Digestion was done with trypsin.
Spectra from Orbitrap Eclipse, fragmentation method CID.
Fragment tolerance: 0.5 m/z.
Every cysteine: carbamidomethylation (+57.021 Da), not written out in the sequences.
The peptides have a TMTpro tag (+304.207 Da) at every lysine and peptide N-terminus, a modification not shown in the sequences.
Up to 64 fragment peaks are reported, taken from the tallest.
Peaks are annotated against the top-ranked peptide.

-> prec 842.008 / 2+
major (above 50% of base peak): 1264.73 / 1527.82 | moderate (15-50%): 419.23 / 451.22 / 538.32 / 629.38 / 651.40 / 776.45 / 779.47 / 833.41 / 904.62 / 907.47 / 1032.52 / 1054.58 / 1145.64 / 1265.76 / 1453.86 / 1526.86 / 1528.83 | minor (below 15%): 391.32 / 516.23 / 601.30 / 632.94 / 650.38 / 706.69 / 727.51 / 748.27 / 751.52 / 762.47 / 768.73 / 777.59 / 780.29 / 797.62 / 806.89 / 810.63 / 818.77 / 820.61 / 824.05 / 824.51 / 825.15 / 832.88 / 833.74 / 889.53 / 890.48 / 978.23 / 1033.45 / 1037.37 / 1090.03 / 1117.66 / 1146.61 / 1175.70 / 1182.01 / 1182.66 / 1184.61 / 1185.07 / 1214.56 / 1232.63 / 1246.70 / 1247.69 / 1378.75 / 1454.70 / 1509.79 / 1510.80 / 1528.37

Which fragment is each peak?
ion	m/z
a1	391.32
b1	419.23
y1	451.22
b2	516.23
y2	538.32
a3	601.30
b3	629.38
y8^2	632.94
y3	651.40
y4-17	762.47
b4	776.45
b4 isotope	777.59
y4	779.47
y4 isotope	780.29
y5-18	889.53
y5-17	890.48
b5	904.62
y5	907.47
b6	1032.52
b6 isotope	1033.45
y6	1054.58
a7	1117.66
b7	1145.64
b7 isotope	1146.61
b8-18	1214.56
b8	1232.63
y8-18	1246.70
y8	1264.73
y8 isotope	1265.76

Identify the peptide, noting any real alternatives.
NPLFQQISK
Posterior probability: 99%

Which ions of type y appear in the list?
y1, y2, y3, y4, y5, y6 and y8.

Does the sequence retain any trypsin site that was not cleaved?
Zero.

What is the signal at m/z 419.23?
At m/z 419.23: b1, corresponding to the first residue (N), charge 1+.